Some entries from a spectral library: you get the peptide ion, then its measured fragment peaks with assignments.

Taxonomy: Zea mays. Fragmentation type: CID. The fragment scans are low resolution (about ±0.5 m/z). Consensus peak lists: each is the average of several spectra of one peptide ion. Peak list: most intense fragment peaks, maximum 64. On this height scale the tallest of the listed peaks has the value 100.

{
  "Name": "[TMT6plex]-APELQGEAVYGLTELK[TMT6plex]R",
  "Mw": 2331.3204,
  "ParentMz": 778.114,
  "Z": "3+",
  "mz": [230.24, 273.20, 301.20, 376.51, 398.97, 413.35, 477.96, 527.33, 528.47, 590.82, 598.75, 599.67, 605.42, 640.36, 645.60, 654.21, 655.06, 690.15, 733.26, 742.52, 783.25, 814.16, 815.48, 825.38, 838.39, 875.68, 888.58, 903.78, 904.84, 954.47, 955.47, 968.49, 969.64, 985.66, 988.69, 999.80, 1007.61, 1008.29, 1016.63, 1017.37, 1025.55, 1026.56, 1045.58, 1046.64, 1052.06, 1052.91, 1079.56, 1080.33, 1088.07, 1088.79, 1089.66, 1107.48, 1124.53, 1208.77, 1209.78, 1210.72, 1211.53, 1307.81, 1322.69, 1378.91, 1380.04, 1396.82, 1397.82, 1399.85],
  "y": [22, 14, 29, 11, 8, 10, 7, 34, 8, 35, 16, 12, 13, 22, 9, 16, 7, 31, 10, 13, 8, 8, 8, 11, 17, 19, 8, 46, 13, 20, 10, 8, 10, 8, 12, 10, 16, 10, 96, 100, 19, 11, 31, 14, 18, 18, 22, 18, 42, 39, 49, 13, 13, 25, 18, 9, 9, 12, 8, 10, 8, 8, 8, 7],
  "assignment": ["", "a1", "b1", "", "", "b6^2", "b7^2", "b3", "b3 iso1", "", "", "", "", "b4", "", "", "", "y10^2", "", "", "y12^2", "", "", "b6", "", "y5", "", "y14^2", "", "b7", "b7 iso1", "y15^2", "", "", "y6", "", "y16-H2O^2 or b8-H2O", "", "y16^2", "", "b8", "b8 iso1", "y7", "y7 iso1", "", "", "b16^2", "", "", "", "", "", "b9", "y8", "y8 iso1", "", "", "y9", "", "y10", "y10 iso1", "", "", ""]
}
Chance of being right: 0.99

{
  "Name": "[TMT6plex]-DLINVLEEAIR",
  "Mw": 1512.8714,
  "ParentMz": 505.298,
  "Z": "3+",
  "mz": [175.21, 230.40, 231.23, 243.21, 265.06, 271.24, 281.12, 282.13, 283.11, 288.24, 309.09, 311.76, 330.49, 343.02, 348.09, 359.37, 365.76, 372.01, 376.50, 378.82, 391.74, 392.64, 393.39, 415.20, 417.08, 426.74, 440.71, 449.14, 450.63, 456.40, 457.78, 468.89, 470.22, 472.32, 513.87, 570.05, 571.44, 578.15, 579.08, 588.71, 591.87, 594.15, 599.44, 613.74, 614.38, 617.36, 618.20, 646.83, 655.02, 670.31, 681.11, 684.85, 685.55, 686.44, 712.39, 730.41, 731.57, 769.13, 784.47, 785.53, 829.32, 880.72, 897.45, 898.64],
  "y": [5, 1, 2, 4, 2, 1, 15, 5, 17, 13, 2, 1, 1, 9, 2, 22, 13, 2, 1, 3, 3, 30, 6, 6, 3, 4, 4, 29, 1, 2, 2, 3, 5, 4, 11, 3, 14, 16, 3, 1, 1, 3, 4, 45, 10, 100, 7, 2, 1, 22, 2, 11, 34, 2, 4, 37, 5, 1, 54, 4, 2, 2, 11, 1],
  "assignment": ["y1", "", "", "", "", "", "", "", "", "y2", "", "", "", "", "", "y3", "y6^2", "", "", "", "", "b5^2", "", "y7^2", "", "", "", "b6^2", "", "", "", "", "y4-H2O", "y8^2", "b7^2", "", "b3", "b8^2", "", "", "", "", "", "b9^2", "", "y5", "y5 iso1", "", "", "b10^2", "", "", "b4", "b4 iso1", "y6-H2O", "y6", "y6 iso1", "", "b5", "b5 iso1", "", "", "b6", "b6 iso1"]
}
Chance of being right: 0.99